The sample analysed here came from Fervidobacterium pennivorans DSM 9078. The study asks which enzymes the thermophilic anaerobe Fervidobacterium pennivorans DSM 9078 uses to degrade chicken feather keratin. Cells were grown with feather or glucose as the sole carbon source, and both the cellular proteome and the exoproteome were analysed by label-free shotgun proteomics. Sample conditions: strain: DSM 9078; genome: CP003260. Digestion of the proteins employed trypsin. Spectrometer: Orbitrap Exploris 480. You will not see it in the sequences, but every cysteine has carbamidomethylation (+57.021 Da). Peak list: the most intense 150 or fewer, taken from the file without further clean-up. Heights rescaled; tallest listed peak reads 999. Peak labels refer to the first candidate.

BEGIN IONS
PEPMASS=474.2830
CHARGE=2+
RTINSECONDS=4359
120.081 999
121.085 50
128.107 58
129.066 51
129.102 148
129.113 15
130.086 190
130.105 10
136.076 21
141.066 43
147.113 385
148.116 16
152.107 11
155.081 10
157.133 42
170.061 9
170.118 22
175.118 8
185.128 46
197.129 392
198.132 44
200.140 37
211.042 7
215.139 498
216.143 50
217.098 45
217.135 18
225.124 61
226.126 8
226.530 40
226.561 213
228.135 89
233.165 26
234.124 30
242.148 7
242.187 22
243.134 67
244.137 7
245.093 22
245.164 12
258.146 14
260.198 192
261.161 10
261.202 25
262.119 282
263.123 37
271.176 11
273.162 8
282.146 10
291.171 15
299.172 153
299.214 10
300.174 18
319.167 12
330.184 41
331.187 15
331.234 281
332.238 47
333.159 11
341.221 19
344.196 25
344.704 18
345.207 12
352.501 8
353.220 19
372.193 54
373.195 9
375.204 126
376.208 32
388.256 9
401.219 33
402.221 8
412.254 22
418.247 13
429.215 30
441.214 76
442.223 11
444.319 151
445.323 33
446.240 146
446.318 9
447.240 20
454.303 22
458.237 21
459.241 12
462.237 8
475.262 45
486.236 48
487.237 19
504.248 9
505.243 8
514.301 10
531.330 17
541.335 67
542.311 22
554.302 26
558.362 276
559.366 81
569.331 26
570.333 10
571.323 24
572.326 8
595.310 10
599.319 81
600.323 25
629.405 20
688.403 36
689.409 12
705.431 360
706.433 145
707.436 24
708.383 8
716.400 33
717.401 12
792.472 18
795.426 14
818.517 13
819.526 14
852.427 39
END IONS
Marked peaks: immonium F = 120.081, a2 = 215.139, y1 = 147.113, y6 = 705.431, int(FN) = 262.119, y3 = 331.234, y5 = 558.362, y2 = 260.198, y1-NH3 = 130.086, int(NIA) = 299.172, y4 = 444.319, y1-H2O = 129.102, int(FNIA) = 446.240, y6 M+1 = 706.433, int(LFN) = 375.204, int(NI) = 228.135, b5-H2O = 599.319, y5 M+1 = 559.366, y5-NH3 = 541.335, b2 = 243.134, b2-H2O = 225.124, b3-H2O = 372.193, immonium F M+1 = 121.085, a2 M+1 = 216.143, b4-H2O = 486.236, y3 M+1 = 332.238, int(IA) = 185.128, int(IA-CO) = 157.133, int(NI-CO) = 200.140, int(FN) M+1 = 263.123, y6-NH3 = 688.403, y4 M+1 = 445.323, int(LFN) M+1 = 376.208, int(FN-CO) = 234.124, int(LF-CO) = 233.165, b5-H2O M+1 = 600.323, y2 M+1 = 261.202, y6 M+2 = 707.436, y2-H2O = 242.187, int(NIAI) = 412.254, int(FNIA) M+1 = 447.240, y6^2+ = 353.220, b4-H2O M+1 = 487.237, y6-NH3^2+ = 344.704, int(NIA) M+1 = 300.174, y1 M+1 = 148.116, y7 M+1 = 819.526, y7 = 818.517, y6-NH3 M+1 = 689.409, y6-NH3^2+ M+1 = 345.207, int(LF) = 261.161, y1-H2O M+1 = 130.105, b3-H2O M+1 = 373.195, b4 = 504.248, b2-H2O M+1 = 226.126, b2 M+1 = 244.137
Interpretation: ELFNIAIK
Estimated confidence: 99%
Modified residues: none | Formula: C45H74N10O12 | Monoisotopic mass: 946.5488 Da | Mass error: +2.8 ppm | Bonds covered: 7 of 7 | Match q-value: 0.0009 | Protein match: Rubrerythrin diiron-binding domain-containing protein (Ferpe_1144, H9UCK2) | Location: 5-12 | Measured neutral mass: 946.551 Da